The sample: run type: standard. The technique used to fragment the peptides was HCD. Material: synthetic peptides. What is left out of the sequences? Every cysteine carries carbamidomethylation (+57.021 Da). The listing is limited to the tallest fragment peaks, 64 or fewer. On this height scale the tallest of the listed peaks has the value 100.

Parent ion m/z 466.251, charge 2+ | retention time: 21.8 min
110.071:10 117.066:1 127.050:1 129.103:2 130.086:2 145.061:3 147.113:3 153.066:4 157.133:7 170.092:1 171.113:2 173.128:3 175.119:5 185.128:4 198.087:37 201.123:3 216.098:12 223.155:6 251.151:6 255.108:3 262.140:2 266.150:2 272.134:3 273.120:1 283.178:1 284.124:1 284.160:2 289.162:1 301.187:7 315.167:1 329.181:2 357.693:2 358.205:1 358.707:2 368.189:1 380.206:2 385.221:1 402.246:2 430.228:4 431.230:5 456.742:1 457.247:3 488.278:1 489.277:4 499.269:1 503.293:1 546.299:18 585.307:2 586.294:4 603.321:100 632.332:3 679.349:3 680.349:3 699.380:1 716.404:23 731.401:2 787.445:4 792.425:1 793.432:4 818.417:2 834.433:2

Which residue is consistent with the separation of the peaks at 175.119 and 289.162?
That is a gap of 114.043, so it matches asparagine (N) (residue mass 114.043).

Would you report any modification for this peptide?
No, there is none to report.

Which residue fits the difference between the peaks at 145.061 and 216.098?
The peaks are 71.037 apart, matching alanine (A) with residue mass 71.037.

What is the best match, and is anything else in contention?
1. GSALGGSLNR, confident, 99%

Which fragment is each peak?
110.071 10 none
117.066 1 a2
127.050 1 b2-18
129.103 2 none
130.086 2 none
145.061 3 b2
147.113 3 none
153.066 4 none
157.133 7 internal AL-28
170.092 1 none
171.113 2 internal LG
173.128 3 internal SL-28
175.119 5 y1
185.128 4 internal AL
198.087 37 b3-18
201.123 3 internal SL
216.098 12 b3
223.155 6 none
251.151 6 none
255.108 3 none
262.140 2 none
266.150 2 none
272.134 3 y2-17
273.120 1 none
283.178 1 none
284.124 1 none
284.160 2 none
289.162 1 y2
301.187 7 a4
315.167 1 internal SLN
329.181 2 b4
357.693 2 none
358.205 1 none
358.707 2 y7^2+
368.189 1 b5-18
380.206 2 none
385.221 1 y3-17
402.246 2 y3
430.228 4 none
431.230 5 none
456.742 1 none
457.247 3 prec-18^2+
488.278 1 none
489.277 4 y4
499.269 1 none
503.293 1 none
546.299 18 y5
585.307 2 y6-18
586.294 4 y6-17
603.321 100 y6
632.332 3 none
679.349 3 none
680.349 3 none
699.380 1 y7-17
716.404 23 y7
731.401 2 none
787.445 4 y8
792.425 1 none
793.432 4 none
818.417 2 none
834.433 2 none

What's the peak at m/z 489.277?
m/z 489.277 corresponds to y4, i.e. the last 4 residues (SLNR), charge 1+.

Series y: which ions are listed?
y1, y2, y3, y4, y5, y6, y7 and y8.